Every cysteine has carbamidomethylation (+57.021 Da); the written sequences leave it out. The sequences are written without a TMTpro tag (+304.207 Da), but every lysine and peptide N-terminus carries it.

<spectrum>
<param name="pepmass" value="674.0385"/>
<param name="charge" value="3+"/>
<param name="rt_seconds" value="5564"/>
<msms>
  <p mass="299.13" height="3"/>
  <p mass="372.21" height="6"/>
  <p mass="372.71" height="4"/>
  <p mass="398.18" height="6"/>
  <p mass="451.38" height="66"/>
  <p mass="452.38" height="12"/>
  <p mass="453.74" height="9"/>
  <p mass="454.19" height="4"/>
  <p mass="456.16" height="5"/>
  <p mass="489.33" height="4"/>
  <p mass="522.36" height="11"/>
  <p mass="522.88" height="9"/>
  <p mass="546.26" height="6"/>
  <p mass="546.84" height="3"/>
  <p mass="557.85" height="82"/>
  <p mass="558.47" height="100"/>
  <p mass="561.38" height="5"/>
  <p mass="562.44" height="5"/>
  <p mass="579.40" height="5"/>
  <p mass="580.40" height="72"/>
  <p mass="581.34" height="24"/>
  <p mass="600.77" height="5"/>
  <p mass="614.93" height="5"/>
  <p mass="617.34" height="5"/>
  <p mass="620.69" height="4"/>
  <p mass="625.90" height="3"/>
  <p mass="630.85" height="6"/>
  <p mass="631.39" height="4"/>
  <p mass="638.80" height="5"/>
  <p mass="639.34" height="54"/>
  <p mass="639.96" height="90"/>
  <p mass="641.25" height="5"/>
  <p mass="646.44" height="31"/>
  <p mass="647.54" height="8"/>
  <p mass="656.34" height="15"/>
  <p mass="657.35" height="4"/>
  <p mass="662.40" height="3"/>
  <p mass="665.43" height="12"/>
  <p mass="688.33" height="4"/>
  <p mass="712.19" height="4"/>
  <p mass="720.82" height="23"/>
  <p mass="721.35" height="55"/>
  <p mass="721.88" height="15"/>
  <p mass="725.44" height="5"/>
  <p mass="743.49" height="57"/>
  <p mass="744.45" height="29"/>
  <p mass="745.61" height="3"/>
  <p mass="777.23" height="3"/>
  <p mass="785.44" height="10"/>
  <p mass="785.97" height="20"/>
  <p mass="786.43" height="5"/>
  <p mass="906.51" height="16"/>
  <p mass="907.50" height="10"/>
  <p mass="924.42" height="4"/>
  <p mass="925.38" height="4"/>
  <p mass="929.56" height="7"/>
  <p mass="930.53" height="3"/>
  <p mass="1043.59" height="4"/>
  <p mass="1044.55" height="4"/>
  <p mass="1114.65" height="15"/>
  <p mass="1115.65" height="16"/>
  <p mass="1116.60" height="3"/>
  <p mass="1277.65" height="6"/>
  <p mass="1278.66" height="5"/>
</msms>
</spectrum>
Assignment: LDLPWNAYYEK (0.99)
PTMs: only the fixed ones | Precursor mass error: -1.3 ppm | Bonds covered: 6 of 10 | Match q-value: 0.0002 | Organism: Streptomyces formicae | Observed mass: 2019.094 Da | Residues the ladder does not order: L1-L3, P4-W5
Identified fragments: 451.38 -> y1+, 452.38 -> y1+ isotope, 453.74 -> y4++, 489.33 -> y5++, 522.36 -> b6++, 546.26 -> y6++, 557.85 -> b7++, 562.44 -> y2-H2O+, 580.40 -> y2+, 581.34 -> y2+ isotope, 639.34 -> y7++ or b8++, 646.44 -> b3+, 647.54 -> b3+ isotope, 721.35 -> b9++, 743.49 -> y3+ or b4+, 785.44 -> b10++, 906.51 -> y4+, 907.50 -> y4+ isotope, 929.56 -> b5+, 930.53 -> b5+ isotope, 1043.59 -> b6+, 1114.65 -> b7+

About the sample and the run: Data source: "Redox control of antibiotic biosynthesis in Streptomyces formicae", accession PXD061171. Sample origin: Streptomyces formicae. The sample: material: whole-cell biomass; medium: SFM agar; time: 5 days growth. Peptides were generated by digestion with trypsin. Acquisition: CID on Orbitrap Eclipse. Fragment tolerance: 0.5 m/z.